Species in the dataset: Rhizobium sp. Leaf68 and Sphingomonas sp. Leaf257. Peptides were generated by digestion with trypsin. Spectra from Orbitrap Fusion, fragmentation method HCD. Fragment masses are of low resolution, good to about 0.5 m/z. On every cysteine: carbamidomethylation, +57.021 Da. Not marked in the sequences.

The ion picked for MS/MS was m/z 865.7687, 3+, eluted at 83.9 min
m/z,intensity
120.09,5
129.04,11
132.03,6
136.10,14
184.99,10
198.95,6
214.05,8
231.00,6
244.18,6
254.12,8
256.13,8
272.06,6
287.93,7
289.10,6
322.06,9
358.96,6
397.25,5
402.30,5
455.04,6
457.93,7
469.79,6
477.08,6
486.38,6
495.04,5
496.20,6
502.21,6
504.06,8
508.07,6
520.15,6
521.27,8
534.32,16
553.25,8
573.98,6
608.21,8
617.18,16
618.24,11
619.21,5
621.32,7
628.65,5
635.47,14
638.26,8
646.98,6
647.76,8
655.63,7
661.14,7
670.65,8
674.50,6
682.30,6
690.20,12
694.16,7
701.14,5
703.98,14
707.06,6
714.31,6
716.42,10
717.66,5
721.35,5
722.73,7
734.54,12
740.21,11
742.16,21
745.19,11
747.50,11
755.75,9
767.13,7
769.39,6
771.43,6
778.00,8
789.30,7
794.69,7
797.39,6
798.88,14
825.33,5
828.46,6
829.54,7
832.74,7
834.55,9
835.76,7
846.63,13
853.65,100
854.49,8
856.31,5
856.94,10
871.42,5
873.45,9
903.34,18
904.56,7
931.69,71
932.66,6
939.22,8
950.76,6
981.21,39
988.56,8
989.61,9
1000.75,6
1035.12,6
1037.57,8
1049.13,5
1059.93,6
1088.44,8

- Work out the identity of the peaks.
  {"y4": 534.32, "y9": 988.56, "y12^2+ +HPS": 655.63, "y14^2+ +SP": 747.50, "y16^2+ +PD": 853.65, "y17^2+ +V": 903.34, "y18^2+ +G": 931.69, "y19^2+ +V": 981.21, "b6": 635.47, "b7 +V": 734.54, "b7-H2O": 716.42}

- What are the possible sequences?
  DGTM(ox)TLVGVPDSPHPSPSVGNLVFR
Match confidence: 0.99
Could also be: nothing close

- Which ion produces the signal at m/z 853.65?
  The m/z 853.65 peak is y16^2+, meaning the last 16 residues (PDSPHPSPSVGNLVFR), charge 2+.